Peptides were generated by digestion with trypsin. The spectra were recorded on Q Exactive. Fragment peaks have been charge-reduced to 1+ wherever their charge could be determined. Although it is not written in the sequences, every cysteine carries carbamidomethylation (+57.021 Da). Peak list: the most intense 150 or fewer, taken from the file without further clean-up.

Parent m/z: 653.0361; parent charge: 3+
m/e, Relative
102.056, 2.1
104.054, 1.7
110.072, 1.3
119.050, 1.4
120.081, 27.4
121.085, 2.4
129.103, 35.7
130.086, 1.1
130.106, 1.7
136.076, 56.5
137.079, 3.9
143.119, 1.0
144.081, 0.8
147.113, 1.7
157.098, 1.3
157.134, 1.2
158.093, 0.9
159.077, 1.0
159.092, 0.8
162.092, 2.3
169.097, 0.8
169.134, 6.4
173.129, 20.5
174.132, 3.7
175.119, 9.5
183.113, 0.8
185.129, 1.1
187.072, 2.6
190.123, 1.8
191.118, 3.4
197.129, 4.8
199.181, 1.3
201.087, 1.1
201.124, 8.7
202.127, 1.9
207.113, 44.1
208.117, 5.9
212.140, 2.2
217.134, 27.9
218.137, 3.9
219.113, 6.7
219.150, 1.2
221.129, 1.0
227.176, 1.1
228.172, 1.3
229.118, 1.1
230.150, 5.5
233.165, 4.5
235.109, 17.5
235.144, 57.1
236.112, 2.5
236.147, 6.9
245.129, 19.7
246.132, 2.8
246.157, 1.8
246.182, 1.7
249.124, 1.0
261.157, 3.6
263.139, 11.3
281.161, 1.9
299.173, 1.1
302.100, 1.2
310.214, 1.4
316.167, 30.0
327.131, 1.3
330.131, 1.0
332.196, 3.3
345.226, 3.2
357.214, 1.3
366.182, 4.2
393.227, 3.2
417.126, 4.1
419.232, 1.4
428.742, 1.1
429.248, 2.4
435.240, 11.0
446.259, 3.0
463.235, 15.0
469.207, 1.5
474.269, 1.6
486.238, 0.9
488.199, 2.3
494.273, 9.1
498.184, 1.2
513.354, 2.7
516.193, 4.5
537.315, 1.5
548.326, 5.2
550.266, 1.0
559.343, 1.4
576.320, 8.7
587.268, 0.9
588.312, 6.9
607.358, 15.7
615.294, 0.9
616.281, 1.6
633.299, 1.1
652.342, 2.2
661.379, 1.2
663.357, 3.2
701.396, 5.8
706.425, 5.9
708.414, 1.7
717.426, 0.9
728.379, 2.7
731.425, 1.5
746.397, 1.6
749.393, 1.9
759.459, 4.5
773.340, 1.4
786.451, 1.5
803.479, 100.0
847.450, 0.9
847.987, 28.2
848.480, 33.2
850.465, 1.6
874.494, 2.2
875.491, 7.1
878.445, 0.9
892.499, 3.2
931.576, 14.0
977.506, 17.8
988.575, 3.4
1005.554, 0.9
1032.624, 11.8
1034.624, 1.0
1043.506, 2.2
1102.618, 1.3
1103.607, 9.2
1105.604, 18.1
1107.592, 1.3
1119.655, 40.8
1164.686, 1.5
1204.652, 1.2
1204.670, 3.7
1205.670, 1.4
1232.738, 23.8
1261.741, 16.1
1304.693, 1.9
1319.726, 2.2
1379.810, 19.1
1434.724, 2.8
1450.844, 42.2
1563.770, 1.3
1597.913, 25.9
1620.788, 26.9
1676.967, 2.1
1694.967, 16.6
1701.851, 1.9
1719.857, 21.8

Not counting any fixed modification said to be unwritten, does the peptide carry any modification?
Nope.

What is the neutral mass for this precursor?
From (m/z − 1.00728) × 3 we get 1956.086 Da.

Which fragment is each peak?
120.081 (imm F) | 121.085 (imm F 13C) | 136.076 (imm Y) | 137.079 (imm Y 13C) | 158.093 (y1-NH3) | 169.134 (int. VP-CO) | 173.129 (int. LS-CO) | 174.132 (int. LS-CO 13C) | 175.119 (y1) | 183.113 (int. LS-H2O) | 191.118 (int. FA-CO) | 197.129 (int. VP) | 201.124 (int. LS) | 202.127 (int. LS 13C) | 212.140 (int. TK-H2O) | 219.113 (int. FA) | 221.129 (int. TF-CO) | 230.150 (int. TK) | 235.144 (a2) | 236.147 (a2 13C) | 245.129 (b2-H2O) | 246.132 (b2-H2O 13C) | 246.157 (y2) | 249.124 (int. TF) | 263.139 (b2) | 310.214 (int. PVL) | 316.167 (int. PFA) | 332.196 (a3) | 366.182 (int. FAF) | 393.227 (y3) | 419.232 (int. AFLS) | 463.235 (int. PFAF) | 494.273 (y4) | 576.320 (int. PFAFL) | 607.358 (y5) | 706.425 (y6) | 786.451 (y7-NH3) | 803.479 (y7) | 847.987 (y15 2+) | 931.576 (y8) | 1032.624 (y9) | 1119.655 (y10) | 1232.738 (y11) | 1379.810 (y12) | 1450.844 (y13) | 1597.913 (y14) | 1676.967 (y15-H2O) | 1694.967 (y15)

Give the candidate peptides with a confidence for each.
* YVPFAFLSTKPVLTFAR	99%

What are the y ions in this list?
y1, y2, y3, y4, y5, y6, y7, y8, y9, y10, y11, y12, y13, y14 and y15.